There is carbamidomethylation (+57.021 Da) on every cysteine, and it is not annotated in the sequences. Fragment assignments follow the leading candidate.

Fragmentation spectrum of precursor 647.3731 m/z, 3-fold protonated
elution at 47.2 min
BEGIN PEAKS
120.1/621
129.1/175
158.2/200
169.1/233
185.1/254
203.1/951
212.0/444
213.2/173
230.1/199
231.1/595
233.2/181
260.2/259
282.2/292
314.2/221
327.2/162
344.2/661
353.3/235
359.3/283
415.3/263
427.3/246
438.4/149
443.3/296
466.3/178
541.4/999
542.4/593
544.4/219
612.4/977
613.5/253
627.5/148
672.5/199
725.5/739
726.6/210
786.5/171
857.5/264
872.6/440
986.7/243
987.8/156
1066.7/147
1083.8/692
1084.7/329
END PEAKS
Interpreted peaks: y2 +LK 260.2; y5 +PAI 541.4; y6 +A 612.4; y7 +I 725.5; y8 +F 872.6; y9 +N 986.7; y10 +P 1083.8; b2 +MV 231.1; b3 +L 344.2; b4 +V 443.3; b5 +T 544.4; b6 +Q 672.5; b7 +N 786.5; b8 +A 857.5; y1-H2O 129.1; y4-NH3 427.3; y10-NH3 1066.7; a2 203.1; a4 415.3; imm F 120.1; y6 13C 613.5; y7 13C 726.6; y9 13C 987.8; y10 13C 1084.7
First choice: MVLVTQNAPNFIAPAILK
P(correct): 0.99
Modified residues: none
Chemical formula: C90H150N22O23S
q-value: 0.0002
Protein: Alkyl hydroperoxide reductase C (BU182, P57279)
Protein positions: 1-18
Measured neutral mass: 1939.097 Da

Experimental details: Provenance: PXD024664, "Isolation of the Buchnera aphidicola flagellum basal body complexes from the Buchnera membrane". Sampled organism(s): Buchnera aphidicola str. APS (Acyrthosiphon pisum). Experimental condition: strain: APS (symbiont of Acyrthosiphon pisum); material: Buchnera cells isolated from pea aphids; host: Acyrthosiphon pisum line LSR1, 4th instar. The sample was digested using trypsin. The measurements were made on Orbitrap Fusion. The fragment scans are low resolution (about ±0.5 m/z).